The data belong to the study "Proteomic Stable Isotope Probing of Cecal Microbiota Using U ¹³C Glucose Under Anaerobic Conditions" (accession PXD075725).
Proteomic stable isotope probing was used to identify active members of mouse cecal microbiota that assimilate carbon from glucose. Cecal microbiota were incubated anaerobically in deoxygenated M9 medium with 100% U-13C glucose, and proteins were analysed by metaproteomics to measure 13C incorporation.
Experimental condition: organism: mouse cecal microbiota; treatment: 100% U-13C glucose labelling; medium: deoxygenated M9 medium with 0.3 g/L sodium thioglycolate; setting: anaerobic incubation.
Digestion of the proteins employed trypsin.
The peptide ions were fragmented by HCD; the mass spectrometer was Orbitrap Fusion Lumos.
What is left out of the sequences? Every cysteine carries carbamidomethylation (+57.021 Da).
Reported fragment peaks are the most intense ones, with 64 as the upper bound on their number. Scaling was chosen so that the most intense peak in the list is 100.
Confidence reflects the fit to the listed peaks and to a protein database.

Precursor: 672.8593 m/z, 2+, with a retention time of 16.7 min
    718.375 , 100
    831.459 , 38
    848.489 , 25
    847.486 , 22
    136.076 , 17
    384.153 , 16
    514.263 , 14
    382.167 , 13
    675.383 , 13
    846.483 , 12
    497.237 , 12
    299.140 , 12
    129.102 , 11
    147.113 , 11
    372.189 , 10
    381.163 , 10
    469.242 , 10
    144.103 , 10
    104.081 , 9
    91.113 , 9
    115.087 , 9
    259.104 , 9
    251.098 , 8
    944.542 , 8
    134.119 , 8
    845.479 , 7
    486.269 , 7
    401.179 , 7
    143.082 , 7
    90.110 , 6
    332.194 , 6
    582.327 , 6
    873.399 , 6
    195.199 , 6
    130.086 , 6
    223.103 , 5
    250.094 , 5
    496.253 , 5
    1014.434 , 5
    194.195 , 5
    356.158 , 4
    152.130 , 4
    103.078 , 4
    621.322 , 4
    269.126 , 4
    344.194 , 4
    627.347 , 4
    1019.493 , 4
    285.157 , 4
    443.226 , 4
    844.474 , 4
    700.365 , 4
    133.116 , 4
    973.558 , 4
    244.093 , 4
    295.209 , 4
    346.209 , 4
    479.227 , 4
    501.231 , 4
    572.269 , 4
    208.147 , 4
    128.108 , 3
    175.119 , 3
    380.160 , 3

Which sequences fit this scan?
  AASGNIIPSSTGAAK: very high

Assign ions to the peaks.
115.087 a2, 129.102 y1-18, 130.086 y1-17, 143.082 b2, 147.113 y1, 259.104 internal SGN, 269.126 b4-18, 285.157 internal GNI, 346.209 y4, 372.189 internal SGNI, 384.153 b5-17, 401.179 b5, 486.269 a6, 496.253 b6-18, 497.237 b6-17, 501.231 internal PSSTGA, 514.263 b6, 621.322 y7, 627.347 b7, 700.365 y8-18, 718.375 y8, 831.459 y9, 944.542 y10

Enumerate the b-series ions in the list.
b2, b5, b6 and b7.

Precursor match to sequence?
-0.3 ppm, based on a calculated m/z of 672.8595.

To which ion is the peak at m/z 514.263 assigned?
The ion observed at m/z 514.263 is b6. It represents the first 6 residues (AASGNI), charge 1+.